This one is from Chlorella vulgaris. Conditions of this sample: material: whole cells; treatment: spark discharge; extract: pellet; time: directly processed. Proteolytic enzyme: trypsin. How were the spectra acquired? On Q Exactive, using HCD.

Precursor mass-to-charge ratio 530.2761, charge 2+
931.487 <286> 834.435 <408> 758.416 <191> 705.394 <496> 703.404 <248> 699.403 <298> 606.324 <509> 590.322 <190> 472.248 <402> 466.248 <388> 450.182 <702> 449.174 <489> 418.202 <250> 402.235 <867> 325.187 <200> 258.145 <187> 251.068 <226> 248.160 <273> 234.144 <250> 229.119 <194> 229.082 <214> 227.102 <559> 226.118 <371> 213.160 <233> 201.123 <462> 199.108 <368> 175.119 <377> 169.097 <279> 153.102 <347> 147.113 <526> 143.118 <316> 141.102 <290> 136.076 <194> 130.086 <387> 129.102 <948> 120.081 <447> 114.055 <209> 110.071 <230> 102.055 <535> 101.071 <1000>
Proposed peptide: (cam)-APEVGFPASK [0.80]
Peak identities: 101.071 (a1) | 102.055 (immonium E) | 120.081 (immonium F) | 129.102 (y1-H2O) | 130.086 (y1-NH3) | 147.113 (y1) | 226.118 (b2) | 234.144 (y2) | 402.235 (y4) | 466.248 (y9^2) | 606.324 (y6) | 705.394 (y7) | 834.435 (y8) | 931.487 (y9)